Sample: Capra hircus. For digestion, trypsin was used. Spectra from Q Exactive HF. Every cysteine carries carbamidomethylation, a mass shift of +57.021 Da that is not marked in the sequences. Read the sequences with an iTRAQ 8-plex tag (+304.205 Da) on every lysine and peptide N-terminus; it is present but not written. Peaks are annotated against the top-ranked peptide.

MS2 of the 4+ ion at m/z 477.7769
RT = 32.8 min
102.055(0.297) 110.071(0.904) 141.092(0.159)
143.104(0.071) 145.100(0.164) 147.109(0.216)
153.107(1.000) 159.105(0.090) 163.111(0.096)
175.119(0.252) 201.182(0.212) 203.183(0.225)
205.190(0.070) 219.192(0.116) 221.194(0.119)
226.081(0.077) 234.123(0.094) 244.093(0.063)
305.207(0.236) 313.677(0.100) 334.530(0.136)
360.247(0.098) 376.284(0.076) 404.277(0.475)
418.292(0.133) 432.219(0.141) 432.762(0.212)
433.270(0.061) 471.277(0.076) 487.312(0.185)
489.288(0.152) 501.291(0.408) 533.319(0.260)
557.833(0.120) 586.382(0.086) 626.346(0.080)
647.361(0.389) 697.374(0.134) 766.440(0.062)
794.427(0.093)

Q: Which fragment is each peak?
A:
- imm(H), 110.071
- b1, 404.277
- y5^2+, 501.291
- b3, 647.361
- imm(E), 102.055
- b2, 533.319
- y1, 175.119
- y4^2+, 432.762
- y3, 432.219
- y5^3+, 334.530
- y6^2+, 557.833
- b4, 794.427
- EN-H2O internal, 226.081
- a1, 376.284
- EN internal, 244.093
- a4, 766.440

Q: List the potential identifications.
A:
1. VENFIHKQER - very high, 99%

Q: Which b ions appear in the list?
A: b1, b2, b3 and b4.

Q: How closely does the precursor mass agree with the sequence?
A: Calculation gives m/z 477.7782, hence an error of -2.8 ppm.

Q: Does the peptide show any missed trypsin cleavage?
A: Missed sites: 1, after K7.